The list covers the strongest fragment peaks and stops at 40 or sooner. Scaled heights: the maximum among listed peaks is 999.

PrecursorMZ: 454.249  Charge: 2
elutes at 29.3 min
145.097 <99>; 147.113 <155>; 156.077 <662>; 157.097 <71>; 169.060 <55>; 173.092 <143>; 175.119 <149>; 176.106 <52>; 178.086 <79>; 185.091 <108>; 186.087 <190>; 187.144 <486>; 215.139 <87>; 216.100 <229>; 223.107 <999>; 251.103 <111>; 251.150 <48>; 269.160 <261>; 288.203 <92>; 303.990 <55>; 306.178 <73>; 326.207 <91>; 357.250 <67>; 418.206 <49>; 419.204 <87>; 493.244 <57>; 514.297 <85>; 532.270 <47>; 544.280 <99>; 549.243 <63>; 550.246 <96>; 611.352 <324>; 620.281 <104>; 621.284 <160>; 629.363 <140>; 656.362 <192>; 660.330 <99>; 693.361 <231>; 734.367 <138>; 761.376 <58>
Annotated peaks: y_1 (147.113), y_4 (493.244), y_6 (693.361), b_2 (215.139), y_6-64 (629.363), a_2 (187.144)
Suggested sequence: TISLAQM(ox)K, fairly confident
PTMs: oxidation on M7; Molecular formula: C38H70N10O13S; Theoretical neutral mass: 906.4845 Da; Residues the ladder does not order: T1-I2, S3-L4, A5-M7

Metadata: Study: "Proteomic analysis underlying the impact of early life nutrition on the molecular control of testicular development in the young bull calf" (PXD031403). The origin of the sample is Bos taurus. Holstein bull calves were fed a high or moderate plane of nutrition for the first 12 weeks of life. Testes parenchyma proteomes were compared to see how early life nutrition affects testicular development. The sample was digested using trypsin. Spectra were recorded on Q Exactive using HCD fragmentation.